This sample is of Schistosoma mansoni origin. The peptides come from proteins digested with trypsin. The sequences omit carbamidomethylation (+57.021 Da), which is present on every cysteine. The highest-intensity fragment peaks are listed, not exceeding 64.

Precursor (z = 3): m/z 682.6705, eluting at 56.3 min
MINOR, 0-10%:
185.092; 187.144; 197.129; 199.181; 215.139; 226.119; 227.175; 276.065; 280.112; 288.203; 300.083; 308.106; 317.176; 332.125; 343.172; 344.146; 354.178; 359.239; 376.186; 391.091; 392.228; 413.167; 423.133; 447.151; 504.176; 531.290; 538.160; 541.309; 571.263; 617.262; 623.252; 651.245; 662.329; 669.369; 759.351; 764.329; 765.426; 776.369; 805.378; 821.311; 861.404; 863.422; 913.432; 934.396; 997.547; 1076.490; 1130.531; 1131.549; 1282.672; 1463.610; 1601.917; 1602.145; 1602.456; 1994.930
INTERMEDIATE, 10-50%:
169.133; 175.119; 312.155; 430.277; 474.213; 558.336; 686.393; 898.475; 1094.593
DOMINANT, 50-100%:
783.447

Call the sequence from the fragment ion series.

Precursor neutral mass is 2044.990 Da (m/z 682.6705, charge state 3+).

y ions in order from the C-terminus, measured from water plus a proton (19.018):
y1 175.119: +156.101 = R
y2 288.203: +113.084 = L/I
y3 359.239: +71.036 = A
y4 430.277: +71.038 = A
y5 558.336: +128.059 = Q
y6 686.393: +128.057 = Q
y7 783.447: +97.054 = P
y8 898.475: +115.028 = D
y9 997.547: +99.072 = V
y10 1094.593: +97.046 = P
y12 1282.672: +188.079 = maybe G + M, or S + T; order not shown
Difference between MH+ and the last y ion: 763.32 = an unassigned stretch

b series, N-terminal end first, starting from the mass of a proton (1.007):
b2 227.175: +226.168 = tentatively L/I + L/I
b(n) 617.262: +390.087 = an unassigned stretch
b(n) 764.329: +147.067 = F

So far the sequence reads <gap 226.168><gap 390.087>F<gap 188.079>PVDPQQAALR, with masses in place of the unread parts. Read L as L or I.

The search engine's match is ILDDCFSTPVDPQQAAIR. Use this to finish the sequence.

226.168 = IL (calculated 226.168)
390.087 = DDC[+57.0215] (calculated 390.085)
188.079 = ST (calculated 188.080)
The whole peptide comes to 2044.989 Da, against 2044.990 measured.

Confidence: 99%
Identified fragments:
  175.119 y(1)
  288.203 y(2)
  359.239 y(3)
  430.277 y(4)
  558.336 y(5)
  686.393 y(6)
  783.447 y(7)
  392.228 y(7)++
  898.475 y(8)
  997.547 y(9)
  1094.593 y(10)
  1282.672 y(12)
  227.175 b(2)
  617.262 b(5)
  764.329 b(6)
  541.309 y(5)-NH3
  669.369 y(6)-NH3
  934.396 b(8)-H2O
  199.181 a(2)
  169.133 internal PV-CO
  197.129 internal PV
  226.119 internal PQ
  276.065 internal DC
  280.112 internal CF-CO
  308.106 internal CF
  312.155 internal PVD
  344.146 internal LDD
  354.178 internal PQQ
  391.091 internal DDC
  423.133 internal DCF
  504.176 internal LDDC
  538.160 internal DDCF
Further peaks fit a co-eluting peptide: RGEMPPHIFSISDNAYHNMLQDR/4 at m/z 682.82, with b(3) 343.172, b(4) 474.213, y(4) 531.290, b(5) 571.263, y(5) 662.329, y(6) 776.369, b(7) 805.378, y(7) 913.432, y(8) 1076.490